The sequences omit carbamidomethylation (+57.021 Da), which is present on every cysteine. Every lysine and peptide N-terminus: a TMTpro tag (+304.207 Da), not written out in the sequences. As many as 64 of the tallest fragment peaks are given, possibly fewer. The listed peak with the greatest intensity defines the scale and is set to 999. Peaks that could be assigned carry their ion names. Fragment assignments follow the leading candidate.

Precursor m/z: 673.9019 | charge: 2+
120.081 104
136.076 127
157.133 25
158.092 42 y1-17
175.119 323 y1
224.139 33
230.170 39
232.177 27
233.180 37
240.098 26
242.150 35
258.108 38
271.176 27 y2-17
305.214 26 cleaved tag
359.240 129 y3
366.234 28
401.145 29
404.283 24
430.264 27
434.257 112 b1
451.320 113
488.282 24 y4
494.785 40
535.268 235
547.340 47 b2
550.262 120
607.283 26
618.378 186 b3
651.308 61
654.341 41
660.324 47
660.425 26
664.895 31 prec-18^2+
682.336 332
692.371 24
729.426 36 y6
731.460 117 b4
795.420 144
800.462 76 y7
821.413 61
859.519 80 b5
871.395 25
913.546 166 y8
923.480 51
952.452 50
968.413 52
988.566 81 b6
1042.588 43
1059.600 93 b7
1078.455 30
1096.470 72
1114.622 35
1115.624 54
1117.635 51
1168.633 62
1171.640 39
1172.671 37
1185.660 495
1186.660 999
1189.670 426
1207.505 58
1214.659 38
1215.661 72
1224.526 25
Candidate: ELALQEAIR 99%
PTMs: only the fixed ones | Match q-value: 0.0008 | Order taken from the database: none

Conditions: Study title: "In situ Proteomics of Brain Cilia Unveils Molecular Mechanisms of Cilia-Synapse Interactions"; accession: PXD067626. The sample originates from Mus musculus. Sample details: extract: streptavidin-enriched biotinylated proteins; fraction: fraction 4. Peptides were generated by digestion with trypsin. Fragmentation | HCD.